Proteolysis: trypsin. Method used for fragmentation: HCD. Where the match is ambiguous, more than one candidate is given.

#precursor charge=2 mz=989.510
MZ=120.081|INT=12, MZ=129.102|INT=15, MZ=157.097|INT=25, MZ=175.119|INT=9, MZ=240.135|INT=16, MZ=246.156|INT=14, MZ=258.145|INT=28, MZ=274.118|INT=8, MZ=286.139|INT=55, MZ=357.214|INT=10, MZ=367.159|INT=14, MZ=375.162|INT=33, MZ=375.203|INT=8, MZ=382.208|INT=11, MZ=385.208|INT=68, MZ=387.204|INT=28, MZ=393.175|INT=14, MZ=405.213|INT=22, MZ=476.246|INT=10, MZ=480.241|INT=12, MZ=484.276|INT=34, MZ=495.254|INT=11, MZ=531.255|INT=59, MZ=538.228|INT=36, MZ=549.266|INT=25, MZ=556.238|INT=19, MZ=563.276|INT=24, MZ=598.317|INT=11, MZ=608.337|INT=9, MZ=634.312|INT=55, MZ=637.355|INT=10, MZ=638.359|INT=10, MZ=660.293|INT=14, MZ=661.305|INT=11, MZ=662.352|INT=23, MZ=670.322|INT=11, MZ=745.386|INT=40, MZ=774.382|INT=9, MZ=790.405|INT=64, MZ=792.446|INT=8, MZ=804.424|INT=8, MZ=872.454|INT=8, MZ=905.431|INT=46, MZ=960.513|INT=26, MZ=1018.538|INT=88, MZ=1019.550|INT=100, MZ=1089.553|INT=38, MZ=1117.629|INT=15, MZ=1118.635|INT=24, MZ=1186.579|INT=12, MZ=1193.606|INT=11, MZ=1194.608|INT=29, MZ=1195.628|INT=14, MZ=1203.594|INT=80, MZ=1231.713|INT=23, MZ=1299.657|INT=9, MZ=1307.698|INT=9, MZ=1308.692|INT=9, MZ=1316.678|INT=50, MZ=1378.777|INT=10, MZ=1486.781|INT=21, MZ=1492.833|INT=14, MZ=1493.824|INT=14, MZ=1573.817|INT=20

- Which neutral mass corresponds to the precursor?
  The m/z less the proton mass (1.00728), all multiplied by 2, is 1977.005 Da.

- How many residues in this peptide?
  Residue count: 19.

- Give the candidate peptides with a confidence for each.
  [Carbamyl]-LTFSGLLNALDGVASTEAR
P(correct): 99%

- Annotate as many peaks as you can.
  1203.594 -> y12; 385.208 -> LDGV internal; 790.405 -> y8; 531.255 -> b5-H2O; 634.312 -> y6; 286.139 -> LDG internal; 1316.678 -> y13; 905.431 -> y9; 1089.553 -> y11; 387.204 -> b3-H2O; 258.145 -> b2; 960.513 -> b9; 157.097 -> b1; 549.266 -> b5; 563.276 -> y5; 662.352 -> b6; 405.213 -> b3; 1486.781 -> y15; 1573.817 -> y16; 240.135 -> b2-H2O; 129.102 -> a1; 393.175 -> TFSG internal; 246.156 -> y2; 120.081 -> imm. F; 1186.579 -> y12-NH3; 476.246 -> y4; 1299.657 -> y13-NH3; 175.119 -> y1; 375.203 -> y3; 872.454 -> b8-NH3

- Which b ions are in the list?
  b1, b2, b3, b5, b6 and b9.

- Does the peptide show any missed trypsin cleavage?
  There are none.